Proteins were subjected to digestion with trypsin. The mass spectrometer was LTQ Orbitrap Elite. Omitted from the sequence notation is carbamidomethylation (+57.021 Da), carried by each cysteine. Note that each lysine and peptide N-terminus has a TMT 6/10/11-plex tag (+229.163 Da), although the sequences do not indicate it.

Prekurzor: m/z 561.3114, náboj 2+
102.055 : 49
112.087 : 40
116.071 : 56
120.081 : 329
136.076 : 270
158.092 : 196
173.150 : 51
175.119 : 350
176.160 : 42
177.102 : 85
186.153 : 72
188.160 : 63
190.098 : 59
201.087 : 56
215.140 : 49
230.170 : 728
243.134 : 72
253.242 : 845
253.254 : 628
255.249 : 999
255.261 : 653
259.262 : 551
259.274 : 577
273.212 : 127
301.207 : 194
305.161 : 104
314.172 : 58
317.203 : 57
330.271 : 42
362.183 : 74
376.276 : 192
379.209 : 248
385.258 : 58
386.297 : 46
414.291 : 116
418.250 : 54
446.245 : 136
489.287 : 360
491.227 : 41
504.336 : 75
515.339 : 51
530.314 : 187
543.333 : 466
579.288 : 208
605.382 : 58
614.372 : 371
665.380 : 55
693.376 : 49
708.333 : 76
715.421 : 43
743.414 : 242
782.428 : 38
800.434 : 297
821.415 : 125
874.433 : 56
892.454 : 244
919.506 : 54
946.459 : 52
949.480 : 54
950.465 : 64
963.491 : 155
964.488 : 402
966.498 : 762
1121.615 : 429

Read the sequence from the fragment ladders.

The neutral mass calculated from the precursor m/z 561.3114 and charge 2+ is 1120.608 Da.

Reading the y ions from the C-terminus, with water plus a proton (19.018) as the start:
y1 175.119: +156.101 = R
y3 379.209: +204.090 = possibly F + G (order not shown)
y5 579.288: +200.079 = possibly A + E (order not shown)
y6 708.333: +129.045 = E
y7 821.415: +113.082 = L/I
Intact peptide (MH+) less the final y ion: 300.20 = A with the terminal +229.16

b ladder, starting at 1.007 for a proton, read from the N-terminus:
b1 301.207: +300.200 = A with the terminal +229.16
b2 414.291: +113.084 = L/I
b3 543.333: +129.042 = E
b4 614.372: +71.039 = A
b5 743.414: +129.042 = E
b6 800.434: +57.020 = G
(MH+ - H2O) less the final b ion: 303.17 = possibly F + R (order not shown)

Across the two ladders, b 800.434 to the complement of y 175.119: 147.07 = F

ALEAEGFR, calculated mass 1120.608 Da, is the peptide that was matched. The mass differences alone cannot distinguish L from I.

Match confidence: 99%
Fragment matches: 175.119 (y1) | 379.209 (y3) | 579.288 (y5) | 708.333 (y6) | 821.415 (y7) | 301.207 (b1) | 414.291 (b2) | 543.333 (b3) | 614.372 (b4) | 743.414 (b5) | 800.434 (b6) | 158.092 (y1-NH3) | 305.161 (y2-NH3) | 362.183 (y3-NH3) | 491.227 (y4-NH3) | 782.428 (b6-H2O) | 273.212 (a1) | 386.297 (a2) | 515.339 (a3) | 715.421 (a5) | 1121.615 (precursor) | 314.172 (internal LEA) | 102.055 (imm. E) | 112.087 (imm. R-NH3) | 120.081 (imm. F) | 230.170 (whole tag)